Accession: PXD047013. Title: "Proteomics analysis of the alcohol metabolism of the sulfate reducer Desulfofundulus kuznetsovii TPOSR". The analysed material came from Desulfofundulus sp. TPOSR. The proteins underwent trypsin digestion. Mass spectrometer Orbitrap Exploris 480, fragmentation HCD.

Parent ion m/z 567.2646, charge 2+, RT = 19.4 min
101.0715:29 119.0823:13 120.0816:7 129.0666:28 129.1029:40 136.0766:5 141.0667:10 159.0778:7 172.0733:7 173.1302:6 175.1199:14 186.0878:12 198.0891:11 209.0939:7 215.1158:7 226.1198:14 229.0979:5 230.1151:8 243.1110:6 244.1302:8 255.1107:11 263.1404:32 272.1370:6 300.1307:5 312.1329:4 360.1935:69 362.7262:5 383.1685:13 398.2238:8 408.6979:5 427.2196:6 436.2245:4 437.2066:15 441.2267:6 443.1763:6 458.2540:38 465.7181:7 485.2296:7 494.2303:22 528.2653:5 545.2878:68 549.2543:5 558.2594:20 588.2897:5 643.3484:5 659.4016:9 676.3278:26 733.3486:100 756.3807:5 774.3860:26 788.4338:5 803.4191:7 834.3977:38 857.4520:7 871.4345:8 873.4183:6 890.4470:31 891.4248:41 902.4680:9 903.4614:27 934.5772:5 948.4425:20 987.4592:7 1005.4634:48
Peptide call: GAGGGTGMSPWR, 0.99
Formula: C47H72N16O15S
Monoisotopic mass: 1132.5084 Da
Explained intensity: 58%
Backbone bonds with an ion: 9 of 11
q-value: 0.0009
Observed mass: 1132.515 Da
Cleavage: one end was not made by the enzyme
Peak assignments: 175.12 -> y1; 458.25 -> y3; 545.29 -> y4; 676.33 -> y5; 733.35 -> y6; 834.40 -> y7; 891.42 -> y8; 948.44 -> y9; 1005.46 -> y10; 129.07 -> b2; 186.09 -> b3; 243.11 -> b4; 300.13 -> b5; 441.23 -> y3-NH3; 528.27 -> y4-NH3; 408.70 -> y7-H2O++; 437.21 -> y8-H2O++; 465.72 -> y9-H2O++; 987.46 -> y10-H2O; 494.23 -> y10-H2O++; 383.17 -> b6-H2O; 101.07 -> a2; 215.12 -> a4; 272.14 -> a5; 558.26 -> p-H2O++; 141.07 -> internal GT-H2O; 159.08 -> internal GT; 172.07 -> internal GGG